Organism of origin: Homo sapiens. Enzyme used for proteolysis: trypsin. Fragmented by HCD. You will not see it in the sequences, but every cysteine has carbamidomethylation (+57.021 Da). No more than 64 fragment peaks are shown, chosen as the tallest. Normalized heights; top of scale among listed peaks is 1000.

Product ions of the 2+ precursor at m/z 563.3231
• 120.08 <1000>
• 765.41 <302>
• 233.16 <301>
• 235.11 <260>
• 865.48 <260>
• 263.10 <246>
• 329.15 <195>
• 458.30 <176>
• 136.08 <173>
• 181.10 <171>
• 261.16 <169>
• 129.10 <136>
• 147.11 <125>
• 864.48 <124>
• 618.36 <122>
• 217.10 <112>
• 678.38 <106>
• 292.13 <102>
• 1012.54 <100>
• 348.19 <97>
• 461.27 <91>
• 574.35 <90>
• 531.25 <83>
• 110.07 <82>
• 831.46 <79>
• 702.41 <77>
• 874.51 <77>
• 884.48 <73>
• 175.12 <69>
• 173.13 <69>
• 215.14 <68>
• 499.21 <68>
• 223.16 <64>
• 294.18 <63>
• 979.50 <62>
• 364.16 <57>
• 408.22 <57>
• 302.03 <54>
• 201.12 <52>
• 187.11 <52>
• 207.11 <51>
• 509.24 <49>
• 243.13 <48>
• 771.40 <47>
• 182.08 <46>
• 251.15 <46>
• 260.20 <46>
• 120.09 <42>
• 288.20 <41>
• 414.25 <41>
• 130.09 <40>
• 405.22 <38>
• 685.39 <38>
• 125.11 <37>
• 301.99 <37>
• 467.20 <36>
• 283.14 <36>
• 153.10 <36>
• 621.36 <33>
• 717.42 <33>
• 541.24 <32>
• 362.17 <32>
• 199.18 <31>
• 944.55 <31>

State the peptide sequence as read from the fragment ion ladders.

From precursor m/z 563.3231 and charge 2+, the neutral mass comes to 1124.632 Da.

y series, read from the C-terminus, starting from water plus a proton (19.018):
y1 147.11: +128.09 = K
y3 348.19: +201.08 = possibly N + S
y4 461.27: +113.08 = L/I
y5 574.35: +113.08 = L/I
y6 702.41: +128.06 = Q
y8 1012.54: +310.13 = possibly F + Y
Delta mass, final y ion to intact peptide (MH+): 113.10 = L/I

The b ions, taken from the N-terminus, build up from a proton (1.007):
b2 261.16: +260.15 = possibly F + L/I
b ion 865.48: +604.32 = a stretch of undetermined residues
From the last b ion to the whole peptide (MH+, less water): 242.15 = possibly K + N

Across the two ladders, b 261.16 to the complement of y 1012.54: 147.05 = F
Across the two ladders, b 261.16 to the complement of y 702.41: 163.08 = Y
Across the two ladders, b 865.48 to the complement of y 348.19: 87.02 = S
Across the two ladders, b 865.48 to the complement of y 147.11: 114.06 = N

IFYQILSNK is the matched peptide, and its calculated mass is 1124.623 Da. Telling L from I takes more than these masses.

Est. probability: 90%
Assignments:
mz,ion
147.11,y_1
348.19,y_3
461.27,y_4
574.35,y_5
702.41,y_6
1012.54,y_8
261.16,b_2
865.48,b_7
129.10,y_1-H2O
130.09,y_1-NH3
685.39,y_6-NH3
233.16,a_2
120.08,imm F
136.08,imm Y